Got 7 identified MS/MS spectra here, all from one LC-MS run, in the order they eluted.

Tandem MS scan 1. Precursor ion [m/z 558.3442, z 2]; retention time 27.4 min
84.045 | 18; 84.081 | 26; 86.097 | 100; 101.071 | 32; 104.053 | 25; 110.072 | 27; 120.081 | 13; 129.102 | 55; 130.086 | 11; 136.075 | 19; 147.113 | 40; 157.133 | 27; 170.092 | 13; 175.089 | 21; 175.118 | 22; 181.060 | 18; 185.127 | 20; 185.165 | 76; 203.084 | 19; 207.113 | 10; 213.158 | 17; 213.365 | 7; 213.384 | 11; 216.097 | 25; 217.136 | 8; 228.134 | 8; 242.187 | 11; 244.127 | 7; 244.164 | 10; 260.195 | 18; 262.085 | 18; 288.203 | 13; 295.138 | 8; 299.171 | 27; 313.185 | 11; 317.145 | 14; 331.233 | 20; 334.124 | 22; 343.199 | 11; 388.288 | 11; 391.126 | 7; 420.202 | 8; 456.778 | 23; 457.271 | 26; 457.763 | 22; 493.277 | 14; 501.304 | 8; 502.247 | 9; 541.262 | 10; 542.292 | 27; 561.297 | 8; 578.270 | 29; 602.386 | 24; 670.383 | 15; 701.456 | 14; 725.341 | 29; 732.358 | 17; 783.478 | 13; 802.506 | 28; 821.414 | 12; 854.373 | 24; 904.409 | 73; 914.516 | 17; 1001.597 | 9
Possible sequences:
#1 LAQTVVDKIK via the M+1 peak (confidence 99%)
Elemental formula: C50H91N13O15
Theoretical neutral mass: 1113.6758 Da
Peak assignments: [(147.113, "y1"), (260.195, "y2"), (388.288, "y3"), (602.386, "y5"), (701.456, "y6"), (802.506, "y7"), (1001.597, "y9"), (501.304, "y9²⁺"), (185.127, "b2"), (313.185, "b3"), (129.102, "y1-H2O"), (130.086, "y1-NH3"), (242.187, "y2-H2O"), (456.778, "y8-H2O²⁺"), (457.271, "y8-NH3²⁺"), (157.133, "a2"), (343.199, "int. VDK"), (84.045, "immonium Q-NH3"), (84.081, "immonium K-NH3"), (86.097, "immonium L/I"), (101.071, "immonium Q")]

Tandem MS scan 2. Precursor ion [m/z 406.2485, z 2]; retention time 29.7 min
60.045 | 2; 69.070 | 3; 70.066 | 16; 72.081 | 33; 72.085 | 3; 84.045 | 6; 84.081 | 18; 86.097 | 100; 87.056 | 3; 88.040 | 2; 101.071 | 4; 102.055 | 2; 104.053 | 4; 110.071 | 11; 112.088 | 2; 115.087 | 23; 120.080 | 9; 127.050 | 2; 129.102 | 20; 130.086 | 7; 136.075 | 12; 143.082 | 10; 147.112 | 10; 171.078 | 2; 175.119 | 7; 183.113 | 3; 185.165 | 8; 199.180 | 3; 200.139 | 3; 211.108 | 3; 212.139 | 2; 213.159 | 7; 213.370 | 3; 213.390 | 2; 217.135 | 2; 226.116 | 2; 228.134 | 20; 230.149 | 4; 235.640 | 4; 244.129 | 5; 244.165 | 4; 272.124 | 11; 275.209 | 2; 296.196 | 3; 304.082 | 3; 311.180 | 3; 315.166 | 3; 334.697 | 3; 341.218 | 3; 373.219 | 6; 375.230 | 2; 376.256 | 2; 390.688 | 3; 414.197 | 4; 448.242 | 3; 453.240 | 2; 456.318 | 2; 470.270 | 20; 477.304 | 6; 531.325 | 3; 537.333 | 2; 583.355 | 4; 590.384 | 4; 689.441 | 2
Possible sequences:
#1 INLPPTR via the M+1 peak (confidence 90%)
Elemental formula: C36H63N11O10
Theoretical neutral mass: 809.4759 Da
Peak assignments: [(175.119, "y1"), (373.219, "y3"), (470.270, "y4"), (235.640, "y4²⁺"), (583.355, "y5"), (228.134, "b2"), (341.218, "b3"), (453.240, "y4-NH3"), (211.108, "b2-NH3"), (200.139, "a2"), (70.066, "immonium P"), (86.097, "immonium L/I"), (87.056, "immonium N"), (112.088, "immonium R-NH3")]

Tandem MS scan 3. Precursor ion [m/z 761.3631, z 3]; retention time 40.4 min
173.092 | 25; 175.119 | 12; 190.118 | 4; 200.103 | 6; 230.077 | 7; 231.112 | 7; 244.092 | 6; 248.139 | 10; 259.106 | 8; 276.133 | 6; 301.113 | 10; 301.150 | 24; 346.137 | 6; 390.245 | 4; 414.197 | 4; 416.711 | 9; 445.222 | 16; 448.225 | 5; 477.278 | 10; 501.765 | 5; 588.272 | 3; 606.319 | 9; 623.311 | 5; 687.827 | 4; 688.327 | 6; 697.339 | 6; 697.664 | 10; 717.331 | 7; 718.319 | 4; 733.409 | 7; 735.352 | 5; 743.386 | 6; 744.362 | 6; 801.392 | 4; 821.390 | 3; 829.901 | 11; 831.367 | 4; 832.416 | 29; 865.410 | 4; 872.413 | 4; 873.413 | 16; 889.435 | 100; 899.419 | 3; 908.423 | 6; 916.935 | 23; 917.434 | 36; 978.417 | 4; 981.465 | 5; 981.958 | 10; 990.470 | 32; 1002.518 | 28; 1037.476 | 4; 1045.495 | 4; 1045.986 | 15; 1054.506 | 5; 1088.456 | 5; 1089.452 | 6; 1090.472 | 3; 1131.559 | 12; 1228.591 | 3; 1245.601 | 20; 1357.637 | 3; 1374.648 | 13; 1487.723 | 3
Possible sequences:
#1 TAQFSSGNLENEIGPEESSKR via the M+2 peak (confidence 99%)
Elemental formula: C94H150N28O38
Theoretical neutral mass: 2279.0666 Da
Peak assignments: [(175.119, "y1"), (390.245, "y3"), (477.278, "y4"), (606.319, "y5"), (832.416, "y7"), (416.711, "y7²⁺"), (889.435, "y8"), (445.222, "y8²⁺"), (1002.518, "y9"), (501.765, "y9²⁺"), (1131.559, "y10"), (1245.601, "y11"), (623.311, "y11²⁺"), (1374.648, "y12"), (687.827, "y12²⁺"), (1487.723, "y13"), (744.362, "y13²⁺"), (801.392, "y14²⁺"), (829.901, "y15²⁺"), (873.413, "y16²⁺"), (916.935, "y17²⁺"), (990.470, "y18²⁺"), (1054.506, "y19²⁺"), (173.092, "b2"), (301.150, "b3"), (872.413, "y8-NH3"), (1228.591, "y11-NH3"), (821.390, "y15-NH3²⁺"), (908.423, "y17-NH3²⁺"), (981.465, "y18-H2O²⁺"), (981.958, "y18-NH3²⁺"), (1045.495, "y19-H2O²⁺"), (1045.986, "y19-NH3²⁺"), (200.103, "int. AQ"), (244.092, "int. EN"), (248.139, "int. QF-CO"), (259.106, "int. SGN"), (276.133, "int. QF"), (346.137, "int. SSGN"), (414.197, "int. GNLE"), (688.327, "y12²⁺ M+1"), (917.434, "y17²⁺ M+1")]

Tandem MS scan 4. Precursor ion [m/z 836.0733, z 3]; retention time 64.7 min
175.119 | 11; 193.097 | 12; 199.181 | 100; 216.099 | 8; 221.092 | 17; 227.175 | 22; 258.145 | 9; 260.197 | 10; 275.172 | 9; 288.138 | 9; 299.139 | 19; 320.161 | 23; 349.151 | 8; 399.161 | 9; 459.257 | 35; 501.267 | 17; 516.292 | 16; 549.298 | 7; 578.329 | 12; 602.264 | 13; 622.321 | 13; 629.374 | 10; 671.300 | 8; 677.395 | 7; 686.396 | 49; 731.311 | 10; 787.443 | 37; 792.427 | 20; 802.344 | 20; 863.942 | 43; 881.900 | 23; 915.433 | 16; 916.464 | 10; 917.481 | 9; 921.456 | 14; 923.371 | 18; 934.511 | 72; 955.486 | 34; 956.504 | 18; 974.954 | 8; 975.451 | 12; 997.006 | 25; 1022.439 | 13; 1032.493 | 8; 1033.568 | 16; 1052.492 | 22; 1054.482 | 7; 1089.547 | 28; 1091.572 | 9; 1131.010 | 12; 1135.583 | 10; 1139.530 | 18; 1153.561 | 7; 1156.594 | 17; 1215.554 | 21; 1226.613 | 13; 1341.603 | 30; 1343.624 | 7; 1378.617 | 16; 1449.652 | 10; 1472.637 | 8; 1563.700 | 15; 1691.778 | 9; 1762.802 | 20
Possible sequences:
#1 GYVVADKAGDSYDMVFTGININR via the M+1 peak (confidence 99%)
Elemental formula: C110H169N29O36S
Theoretical neutral mass: 2504.2006 Da
Peak assignments: [(175.119, "y1"), (516.292, "y4"), (629.374, "y5"), (686.396, "y6"), (787.443, "y7"), (934.511, "y8"), (1033.568, "y9"), (221.092, "b2"), (320.161, "b3"), (1341.603, "b13"), (671.300, "b13²⁺"), (1472.637, "b14"), (1052.492, "b20²⁺"), (917.481, "y8-NH3"), (193.097, "a2")]

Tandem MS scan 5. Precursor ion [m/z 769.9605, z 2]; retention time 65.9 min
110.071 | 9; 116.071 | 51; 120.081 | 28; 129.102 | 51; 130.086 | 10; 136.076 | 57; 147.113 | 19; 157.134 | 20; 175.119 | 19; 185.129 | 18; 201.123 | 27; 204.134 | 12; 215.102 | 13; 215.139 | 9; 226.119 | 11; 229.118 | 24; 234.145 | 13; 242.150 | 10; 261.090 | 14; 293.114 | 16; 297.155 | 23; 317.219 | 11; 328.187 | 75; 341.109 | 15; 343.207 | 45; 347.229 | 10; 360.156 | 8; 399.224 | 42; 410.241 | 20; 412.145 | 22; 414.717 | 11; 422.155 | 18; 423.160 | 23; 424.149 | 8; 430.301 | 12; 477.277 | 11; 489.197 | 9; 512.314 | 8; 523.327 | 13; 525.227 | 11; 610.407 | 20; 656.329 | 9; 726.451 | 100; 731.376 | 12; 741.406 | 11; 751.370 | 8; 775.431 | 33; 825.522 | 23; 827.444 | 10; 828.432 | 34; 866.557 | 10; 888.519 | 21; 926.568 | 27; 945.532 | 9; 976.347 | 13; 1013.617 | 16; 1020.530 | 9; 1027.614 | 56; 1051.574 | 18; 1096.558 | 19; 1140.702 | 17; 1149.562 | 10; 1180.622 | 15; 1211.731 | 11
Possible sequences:
#1 ALE[Methyl]ALTTVPAQILGK (confidence 90%)
Elemental formula: C70H123N17O21
Theoretical neutral mass: 1537.9079 Da
Peak assignments: [(147.113, "y1"), (204.134, "y2"), (317.219, "y3"), (430.301, "y4"), (726.451, "y7"), (825.522, "y8"), (926.568, "y9"), (1027.614, "y10"), (1140.702, "y11"), (1211.731, "y12"), (185.129, "b2"), (328.187, "b3"), (399.224, "b4"), (512.314, "b5"), (129.102, "y1-H2O"), (130.086, "y1-NH3"), (157.134, "a2"), (297.155, "int. PAQ"), (410.241, "int. PAQI"), (523.327, "int. PAQIL")]

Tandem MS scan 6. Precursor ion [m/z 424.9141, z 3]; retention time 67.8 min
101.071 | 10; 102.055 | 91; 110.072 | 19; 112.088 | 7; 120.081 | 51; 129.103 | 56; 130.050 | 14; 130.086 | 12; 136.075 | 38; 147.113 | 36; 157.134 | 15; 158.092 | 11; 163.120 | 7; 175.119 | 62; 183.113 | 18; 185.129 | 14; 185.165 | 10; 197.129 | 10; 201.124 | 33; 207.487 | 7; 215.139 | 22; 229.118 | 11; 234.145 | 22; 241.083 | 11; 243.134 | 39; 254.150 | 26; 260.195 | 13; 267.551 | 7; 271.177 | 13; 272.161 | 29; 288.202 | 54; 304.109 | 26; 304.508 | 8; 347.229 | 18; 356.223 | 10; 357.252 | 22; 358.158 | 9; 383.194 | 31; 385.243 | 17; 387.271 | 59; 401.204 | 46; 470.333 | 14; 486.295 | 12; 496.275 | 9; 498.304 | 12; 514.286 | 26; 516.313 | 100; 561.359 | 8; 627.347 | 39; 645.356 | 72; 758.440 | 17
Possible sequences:
#1 ISALEIEEVLR via the M+1 peak (confidence 99%)
Elemental formula: C56H98N14O19
Theoretical neutral mass: 1270.7133 Da
Peak assignments: [(175.119, "y1"), (288.202, "y2"), (387.271, "y3"), (516.313, "y4"), (645.356, "y5"), (758.440, "y6"), (201.124, "b2"), (272.161, "b3"), (385.243, "b4"), (514.286, "b5"), (158.092, "y1-NH3"), (271.177, "y2-NH3"), (498.304, "y4-H2O"), (627.347, "y5-H2O"), (183.113, "b2-H2O"), (254.150, "b3-H2O"), (496.275, "b5-H2O"), (357.252, "a4"), (486.295, "a5"), (157.134, "int. AL-CO"), (185.129, "int. AL"), (215.139, "int. LE-CO"), (229.118, "int. EV"), (243.134, "int. LE"), (358.158, "int. EEV"), (401.204, "int. SALE"), (102.055, "immonium E"), (112.088, "immonium R-NH3")]

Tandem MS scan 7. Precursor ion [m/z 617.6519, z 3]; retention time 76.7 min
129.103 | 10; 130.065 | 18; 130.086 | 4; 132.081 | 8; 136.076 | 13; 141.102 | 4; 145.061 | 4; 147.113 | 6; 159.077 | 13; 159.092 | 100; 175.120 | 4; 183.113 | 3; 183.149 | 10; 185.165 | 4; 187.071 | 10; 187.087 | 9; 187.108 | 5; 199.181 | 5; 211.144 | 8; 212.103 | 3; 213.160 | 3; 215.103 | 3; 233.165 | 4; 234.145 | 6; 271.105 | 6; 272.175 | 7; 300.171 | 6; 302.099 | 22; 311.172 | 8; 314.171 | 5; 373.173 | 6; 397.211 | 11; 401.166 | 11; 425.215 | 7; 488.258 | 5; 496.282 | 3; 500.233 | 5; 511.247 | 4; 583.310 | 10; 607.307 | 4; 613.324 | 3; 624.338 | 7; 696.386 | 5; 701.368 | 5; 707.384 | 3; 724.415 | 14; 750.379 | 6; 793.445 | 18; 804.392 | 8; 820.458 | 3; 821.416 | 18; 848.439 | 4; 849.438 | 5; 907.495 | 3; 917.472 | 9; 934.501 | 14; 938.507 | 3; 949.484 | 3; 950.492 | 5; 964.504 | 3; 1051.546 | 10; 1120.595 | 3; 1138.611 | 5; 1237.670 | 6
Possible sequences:
#1 DADVVLWSGNPLSVYSK via the M+1 peak (confidence 99%)
Elemental formula: C84H128N20O27
Theoretical neutral mass: 1848.9258 Da
Peak assignments: [(147.113, "y1"), (234.145, "y2"), (397.211, "y3"), (496.282, "y4"), (583.310, "y5"), (696.386, "y6"), (793.445, "y7"), (907.495, "y8"), (964.504, "y9"), (1051.546, "y10"), (187.071, "b2"), (302.099, "b3"), (401.166, "b4"), (500.233, "b5"), (613.324, "b6"), (129.103, "y1-H2O"), (130.086, "y1-NH3"), (159.077, "a2"), (373.173, "a4"), (145.061, "int. SG"), (183.149, "int. PL-CO"), (185.165, "int. VL-CO"), (187.108, "int. SV"), (211.144, "int. PL"), (212.103, "int. NP"), (213.160, "int. VL"), (215.103, "int. DV"), (272.175, "int. LW-CO"), (300.171, "int. LW"), (314.171, "int. DVV"), (136.076, "immonium Y"), (159.092, "immonium W")]

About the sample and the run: In terms of species, the sample is from Maribacter sp. MAR_2009_72. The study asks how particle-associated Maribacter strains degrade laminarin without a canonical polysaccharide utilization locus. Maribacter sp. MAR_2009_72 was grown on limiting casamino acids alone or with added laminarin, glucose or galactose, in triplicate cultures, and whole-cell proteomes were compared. Peptides were generated by digestion with trypsin. Fragment spectra were generated by HCD and measured on Q Exactive HF.